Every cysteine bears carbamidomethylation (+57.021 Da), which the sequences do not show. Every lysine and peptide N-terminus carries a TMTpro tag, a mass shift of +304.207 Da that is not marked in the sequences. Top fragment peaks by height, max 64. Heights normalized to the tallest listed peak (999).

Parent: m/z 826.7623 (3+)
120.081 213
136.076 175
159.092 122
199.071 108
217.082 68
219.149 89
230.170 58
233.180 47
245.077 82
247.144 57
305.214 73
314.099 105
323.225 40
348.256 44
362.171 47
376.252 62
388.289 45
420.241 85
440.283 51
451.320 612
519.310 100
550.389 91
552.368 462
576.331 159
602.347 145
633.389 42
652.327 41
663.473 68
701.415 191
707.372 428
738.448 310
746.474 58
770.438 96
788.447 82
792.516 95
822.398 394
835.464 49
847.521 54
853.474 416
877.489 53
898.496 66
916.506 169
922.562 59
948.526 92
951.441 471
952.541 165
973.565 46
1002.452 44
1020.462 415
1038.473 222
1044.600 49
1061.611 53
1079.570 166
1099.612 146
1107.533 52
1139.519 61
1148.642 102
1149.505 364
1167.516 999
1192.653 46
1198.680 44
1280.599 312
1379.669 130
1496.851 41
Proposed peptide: DVGMDESEIVFVDWTK (very strong)
Mods: only the fixed ones; Elemental formula: C99[13C]14H174N20[15N]4O35S; Matched intensity: 73%; Cleavages seen: 15 of 15; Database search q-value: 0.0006; From protein: Alpha-1-acid glycoprotein (Orm1, P02764); Protein positions: 165-180; Organism: Rattus norvegicus
Ion assignments:
- 451.320: y1
- 552.368: y2
- 738.448: y3
- 853.474: y4
- 952.541: y5
- 1099.612: y6
- 1198.680: y7
- 420.241: b1
- 519.310: b2
- 576.331: b3
- 707.372: b4
- 822.398: b5
- 951.441: b6
- 1038.473: b7
- 1167.516: b8
- 1280.599: b9
- 1379.669: b10
- 835.464: y4-H2O
- 1020.462: b7-H2O
- 1149.505: b8-H2O
- 1139.519: a8
- 199.071: internal-ES-H2O
- 217.082: internal-ES
- 219.149: internal-VF-CO
- 245.077: internal-DE
- 247.144: internal-VF
- 362.171: internal-FVD
- 120.081: Imm-F
- 159.092: Imm-W
- 305.214: cleaved tag

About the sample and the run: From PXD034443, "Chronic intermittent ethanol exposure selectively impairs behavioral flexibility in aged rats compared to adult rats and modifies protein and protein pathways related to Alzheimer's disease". The biological source of the sample is Rattus norvegicus. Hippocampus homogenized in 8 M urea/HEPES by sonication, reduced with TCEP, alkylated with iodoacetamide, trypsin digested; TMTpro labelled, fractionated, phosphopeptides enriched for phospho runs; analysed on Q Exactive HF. Sample conditions: material: hippocampus; time: aged (70 weeks old at start); tmt mix: ethanol gavage and water gavage rats; fraction: 19. enzyme=trypsin. MS/MS acquired on Q Exactive HF.